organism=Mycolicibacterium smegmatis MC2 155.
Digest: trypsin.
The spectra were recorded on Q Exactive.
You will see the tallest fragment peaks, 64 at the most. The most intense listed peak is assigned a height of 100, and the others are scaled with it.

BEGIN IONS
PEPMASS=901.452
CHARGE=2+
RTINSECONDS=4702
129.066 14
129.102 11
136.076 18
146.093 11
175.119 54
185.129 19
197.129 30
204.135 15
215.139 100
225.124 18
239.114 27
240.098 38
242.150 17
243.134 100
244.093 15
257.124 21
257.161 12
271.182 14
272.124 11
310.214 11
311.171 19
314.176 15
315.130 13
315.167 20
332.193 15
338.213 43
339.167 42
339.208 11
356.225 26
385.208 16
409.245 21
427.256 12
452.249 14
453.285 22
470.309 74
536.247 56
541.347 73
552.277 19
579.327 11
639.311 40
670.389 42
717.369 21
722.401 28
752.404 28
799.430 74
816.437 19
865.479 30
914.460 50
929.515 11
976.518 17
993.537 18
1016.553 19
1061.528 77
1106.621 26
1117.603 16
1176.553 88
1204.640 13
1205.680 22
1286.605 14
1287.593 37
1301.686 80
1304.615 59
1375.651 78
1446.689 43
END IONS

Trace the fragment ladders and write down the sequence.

The 2+ precursor at m/z 901.452 corresponds to a neutral mass of 1800.889 Da.

y series read C-terminus first; origin at water plus a proton (19.018):
y1 175.119: +156.101 = R
y ion 470.309: +295.190 = a gap (residues unknown)
y ion 541.347: +71.038 = A
y ion 670.389: +129.042 = E
y ion 799.430: +129.041 = E
y ion 914.460: +115.030 = D
y ion 1061.528: +147.068 = F
y ion 1176.553: +115.025 = D
y ion 1304.615: +128.062 = Q
y ion 1375.651: +71.036 = A
y ion 1446.689: +71.038 = A
Step from the last y ion to MH+: 355.21 = a gap (residues unknown)

b-ion ladder, read starting at the N-terminus, from a single proton (1.007):
b2 243.134: +242.127 = possibly E + L/I, or K + N (order not shown)
b4 427.256: +184.122 = possibly A + L/I (order not shown)

Given the precursor mass, the b ion at 243.134 and the y ion at 1446.689 break bonds that are 113.08 apart: L/I

Together the steps give <gap 242.127>LAAQDFDEEA<gap 295.190>R, with each open stretch written as its mass. L is written for L/I.

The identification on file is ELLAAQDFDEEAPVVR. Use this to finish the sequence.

- EL: calculated 242.127, observed 242.127
- PVV: calculated 295.190, observed 295.190
Whole peptide: calculated 1800.889 Da, measured 1800.889.

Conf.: very high, 99%
Ion assignments: 175.12 y1 | 470.31 y4 | 541.35 y5 | 670.39 y6 | 799.43 y7 | 914.46 y8 | 1061.53 y9 | 1176.55 y10 | 1304.62 y11 | 1375.65 y12 | 1446.69 y13 | 243.13 b2 | 427.26 b4 | 257.16 y2-NH3 | 453.29 y4-NH3 | 1286.61 y11-H2O | 1287.59 y11-NH3 | 225.12 b2-H2O | 409.25 b4-H2O | 215.14 a2 | 185.13 internal-LA | 197.13 internal-PV | 244.09 internal-QD | 315.13 internal-AQD